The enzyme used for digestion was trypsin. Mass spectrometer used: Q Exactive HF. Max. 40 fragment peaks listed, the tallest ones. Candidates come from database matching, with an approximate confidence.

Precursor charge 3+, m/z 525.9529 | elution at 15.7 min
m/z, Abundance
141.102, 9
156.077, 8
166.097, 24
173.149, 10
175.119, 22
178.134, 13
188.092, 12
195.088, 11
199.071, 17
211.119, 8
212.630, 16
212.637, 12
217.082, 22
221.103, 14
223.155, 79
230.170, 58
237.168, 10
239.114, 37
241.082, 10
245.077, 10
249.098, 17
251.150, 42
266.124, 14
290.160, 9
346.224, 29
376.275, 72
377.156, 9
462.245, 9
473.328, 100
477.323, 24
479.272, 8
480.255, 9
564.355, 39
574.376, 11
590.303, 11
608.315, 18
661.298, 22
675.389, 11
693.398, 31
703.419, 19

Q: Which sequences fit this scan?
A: HTLQQHQETPK(+229.16) [0.99]

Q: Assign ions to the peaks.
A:
  376.28 y1
  473.33 y2
  237.17 y2^2
  574.38 y3
  703.42 y4
  239.11 b2
  480.26 b4
  608.32 b5
  221.10 b2-H2O
  462.25 b4-H2O
  590.30 b5-H2O
  211.12 a2
  230.17 whole tag